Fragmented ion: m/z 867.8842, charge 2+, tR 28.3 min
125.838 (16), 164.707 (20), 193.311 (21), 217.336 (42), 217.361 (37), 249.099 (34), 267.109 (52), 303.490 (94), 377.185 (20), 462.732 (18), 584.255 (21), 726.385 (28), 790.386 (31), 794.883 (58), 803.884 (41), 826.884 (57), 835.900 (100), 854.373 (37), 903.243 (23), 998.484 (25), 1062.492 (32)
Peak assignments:
  854.373 y7
  1062.492 y9
  267.109 b2
  377.185 y3-CH4SO
  249.099 b2-H2O
  584.255 b5-H2O
Likeliest peptide: EHSTFAHAGQDLM(+15.99)M(+15.99)K [tentative, 60%]

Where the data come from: The analysed material came from Drosophila melanogaster. Conditions of this sample: material: cultured cells; medium: Schneider's Drosophila medium; time: 48 h. Protease: trypsin. Fragmentation was carried out by HCD, with Q Exactive HF as the instrument.